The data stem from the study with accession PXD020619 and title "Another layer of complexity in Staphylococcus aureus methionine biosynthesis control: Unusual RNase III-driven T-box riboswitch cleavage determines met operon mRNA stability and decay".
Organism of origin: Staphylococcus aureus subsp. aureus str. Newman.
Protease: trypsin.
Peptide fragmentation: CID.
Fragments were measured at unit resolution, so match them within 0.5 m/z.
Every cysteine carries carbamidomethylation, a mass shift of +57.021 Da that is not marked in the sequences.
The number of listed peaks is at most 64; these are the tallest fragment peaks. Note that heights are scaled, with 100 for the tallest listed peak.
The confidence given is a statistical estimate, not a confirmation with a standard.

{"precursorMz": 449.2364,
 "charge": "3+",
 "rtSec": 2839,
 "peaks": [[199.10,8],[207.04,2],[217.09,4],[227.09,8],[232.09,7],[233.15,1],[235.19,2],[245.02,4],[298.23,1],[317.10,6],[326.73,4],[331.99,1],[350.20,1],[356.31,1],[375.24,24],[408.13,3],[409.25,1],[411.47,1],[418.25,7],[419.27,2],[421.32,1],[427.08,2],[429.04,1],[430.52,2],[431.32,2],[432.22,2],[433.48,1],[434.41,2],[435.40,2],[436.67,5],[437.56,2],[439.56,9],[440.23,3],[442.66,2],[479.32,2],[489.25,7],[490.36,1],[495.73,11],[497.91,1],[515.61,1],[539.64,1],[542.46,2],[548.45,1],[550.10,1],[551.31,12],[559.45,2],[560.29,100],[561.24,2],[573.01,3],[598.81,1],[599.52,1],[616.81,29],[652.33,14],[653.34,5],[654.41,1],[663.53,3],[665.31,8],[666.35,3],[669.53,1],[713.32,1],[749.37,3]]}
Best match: ILELEDSKENR
Match confidence: 99%
Mods: none
Elemental formula: C56H96N16O22
Precursor mass error: -0.8 ppm
Backbone bonds with an ion: 6 of 10
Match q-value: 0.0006
Measured neutral mass: 1344.687 Da
Residues the ladder does not order: E5-D6, S7-K8, E9-R11
Labelled peaks: {"y3": 418.25, "y5^2+": 317.10, "y7^2+": 439.56, "y8^2+": 495.73, "y9^2+": 560.29, "y10^2+": 616.81, "b2": 227.09, "y9-H2O^2+": 551.31, "a2": 199.10, "y3 M+1": 419.27}